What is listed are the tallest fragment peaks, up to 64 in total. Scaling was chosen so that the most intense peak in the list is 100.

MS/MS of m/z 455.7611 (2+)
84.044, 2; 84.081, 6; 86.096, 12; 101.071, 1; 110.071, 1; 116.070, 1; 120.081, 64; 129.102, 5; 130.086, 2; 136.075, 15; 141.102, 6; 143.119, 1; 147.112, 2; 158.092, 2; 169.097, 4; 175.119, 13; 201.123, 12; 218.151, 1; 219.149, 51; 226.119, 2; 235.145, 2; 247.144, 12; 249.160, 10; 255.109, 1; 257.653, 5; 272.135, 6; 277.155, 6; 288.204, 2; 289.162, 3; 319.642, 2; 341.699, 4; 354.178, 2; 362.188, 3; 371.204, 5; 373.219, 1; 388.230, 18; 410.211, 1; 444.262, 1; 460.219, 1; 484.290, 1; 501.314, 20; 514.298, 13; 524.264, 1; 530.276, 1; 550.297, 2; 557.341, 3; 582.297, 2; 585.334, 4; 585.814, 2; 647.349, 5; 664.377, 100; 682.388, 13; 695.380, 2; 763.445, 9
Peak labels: {"86.096": "Imm-L/I", "120.081": "Imm-F", "136.075": "Imm-Y", "158.092": "y1-17", "175.119": "y1", "219.149": "a2", "247.144": "b2", "249.160": "int. YI-28", "272.135": "y2-17", "277.155": "int. YI", "289.162": "y2", "371.204": "y3-17", "388.230": "y3", "410.211": "b3", "484.290": "y4-17", "501.314": "y4", "647.349": "y5-17", "664.377": "y5", "763.445": "y6"}
Hits:
1. FVYIVNR (prob. 99%)
Chemical formula: C44H67N11O10 | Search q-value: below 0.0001 | Protein: Splicing factor 3b, subunit 3, putative (TGME49_230960, A0A125YIG4) | Taxon: Toxoplasma gondii | Precursor neutral mass: 909.508 Da

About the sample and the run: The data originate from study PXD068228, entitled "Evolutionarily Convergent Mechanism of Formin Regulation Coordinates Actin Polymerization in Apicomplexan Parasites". The sample was prepared from Toxoplasma gondii ME49. Conditions of this sample: strain: ME49; extract: in-gel tryptic digest. Digestion enzyme: trypsin. Measurements were performed with Orbitrap Eclipse as the instrument.